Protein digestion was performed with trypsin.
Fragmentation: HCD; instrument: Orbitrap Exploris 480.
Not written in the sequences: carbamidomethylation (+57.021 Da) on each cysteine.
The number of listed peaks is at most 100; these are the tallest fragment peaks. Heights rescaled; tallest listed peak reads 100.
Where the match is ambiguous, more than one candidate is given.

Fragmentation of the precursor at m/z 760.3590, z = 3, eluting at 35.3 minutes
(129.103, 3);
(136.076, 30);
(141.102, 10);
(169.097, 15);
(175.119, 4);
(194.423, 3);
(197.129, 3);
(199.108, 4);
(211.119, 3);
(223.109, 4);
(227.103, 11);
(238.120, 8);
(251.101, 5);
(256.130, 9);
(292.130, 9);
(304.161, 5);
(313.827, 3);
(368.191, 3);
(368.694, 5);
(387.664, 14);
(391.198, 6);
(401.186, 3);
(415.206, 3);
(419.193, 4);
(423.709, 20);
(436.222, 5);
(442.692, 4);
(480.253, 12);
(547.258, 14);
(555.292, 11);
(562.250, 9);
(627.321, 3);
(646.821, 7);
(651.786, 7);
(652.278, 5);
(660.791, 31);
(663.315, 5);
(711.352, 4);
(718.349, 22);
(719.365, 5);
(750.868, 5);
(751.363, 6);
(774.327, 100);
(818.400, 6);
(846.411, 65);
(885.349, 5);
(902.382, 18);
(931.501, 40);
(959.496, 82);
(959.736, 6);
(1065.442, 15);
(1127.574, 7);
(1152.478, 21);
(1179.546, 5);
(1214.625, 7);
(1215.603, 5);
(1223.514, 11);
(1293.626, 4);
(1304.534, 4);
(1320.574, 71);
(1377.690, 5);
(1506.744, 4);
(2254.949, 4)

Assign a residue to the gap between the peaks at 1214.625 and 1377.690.
They sit 163.065 apart, and that matches tyrosine (Y) (residue mass 163.063).

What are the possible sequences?
ARPETYQIPASYQPDEEER (near certain, 99%)

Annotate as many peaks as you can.
774.327 [y6] | 959.496 [b8] | 1320.574 [y11] | 846.411 [b7] | 931.501 [a8] | 660.791 [y11^2] | 136.076 [imm(Y)] | 718.349 [b6] | 1152.478 [y9] | 423.709 [b7^2] | 902.382 [y7] | 1065.442 [y8] | 169.097 [int PA] | 387.664 [y6^2] | 480.253 [b8^2] | 227.103 [int PE] | 555.292 [b5] | 1223.514 [y10] | 141.102 [int PA-CO] | 562.250 [y4] | 256.130 [int PAS] | 292.130 [int YQ] | 238.120 [int PAS-H2O] | 1127.574 [b10] | 651.786 [y11-H2O^2] | 1214.625 [b11] | 652.278 [y11-NH3^2] | 436.222 [b4-H2O] | 885.349 [y7-NH3] | 304.161 [y2] | 1377.690 [b12] | 251.101 [int SY] | 223.109 [int SY-CO] | 199.108 [int PE-CO] | 442.692 [y7-H2O^2] | 419.193 [int PASY] | 175.119 [y1] | 211.119 [b2-NH3]

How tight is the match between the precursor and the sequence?
Calculated m/z 760.3573 implies an error of +2.2 ppm.

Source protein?
RanBP-type and C3HC4-type zinc finger-containing protein 1 (Rbck1, Q9WUB0), residues 217 to 235.

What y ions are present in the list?
y1, y2, y4, y6, y7, y8, y9, y10 and y11.

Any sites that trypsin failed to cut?
None.